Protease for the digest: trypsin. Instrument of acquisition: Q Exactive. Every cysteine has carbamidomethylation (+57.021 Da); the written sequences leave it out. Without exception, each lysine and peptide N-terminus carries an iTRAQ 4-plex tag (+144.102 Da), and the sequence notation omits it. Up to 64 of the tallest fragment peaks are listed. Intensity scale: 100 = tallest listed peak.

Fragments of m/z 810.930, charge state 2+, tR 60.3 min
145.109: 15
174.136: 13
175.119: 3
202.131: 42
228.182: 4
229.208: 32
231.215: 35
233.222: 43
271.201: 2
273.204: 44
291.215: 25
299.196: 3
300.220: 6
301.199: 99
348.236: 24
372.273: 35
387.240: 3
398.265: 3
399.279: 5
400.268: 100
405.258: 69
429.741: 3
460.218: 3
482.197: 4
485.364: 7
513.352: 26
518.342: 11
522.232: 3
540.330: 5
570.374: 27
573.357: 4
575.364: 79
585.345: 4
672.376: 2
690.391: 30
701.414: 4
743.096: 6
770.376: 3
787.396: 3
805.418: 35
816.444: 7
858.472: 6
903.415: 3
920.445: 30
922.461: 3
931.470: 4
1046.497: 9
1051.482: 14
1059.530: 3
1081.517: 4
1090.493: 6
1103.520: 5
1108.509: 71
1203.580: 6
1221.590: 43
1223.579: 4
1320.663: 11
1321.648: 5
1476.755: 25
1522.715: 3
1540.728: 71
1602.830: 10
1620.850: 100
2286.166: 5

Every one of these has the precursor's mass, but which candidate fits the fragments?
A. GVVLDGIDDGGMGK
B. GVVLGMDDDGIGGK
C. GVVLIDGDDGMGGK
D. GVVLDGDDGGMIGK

Option B.

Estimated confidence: near certain
What each peak is:
- 145.109: tag ion
- 174.136: a(1)
- 202.131: b(1)
- 273.204: a(2)
- 291.215: y(1)
- 301.199: b(2)
- 348.236: y(2)
- 372.273: a(3)
- 400.268: b(3)
- 405.258: y(3)
- 513.352: b(4)
- 518.342: y(4)
- 570.374: b(5)
- 575.364: y(5)
- 672.376: y(6)-H2O
- 690.391: y(6)
- 701.414: b(6)
- 805.418: y(7)
- 816.444: b(7)
- 903.415: y(8)-NH3
- 920.445: y(8)
- 931.470: b(8)
- 1046.497: b(9)
- 1051.482: y(9)
- 1090.493: y(10)-H2O
- 1103.520: b(10)
- 1108.509: y(10)
- 1203.580: y(11)-H2O
- 1221.590: y(11)
- 1320.663: y(12)
- 1620.850: p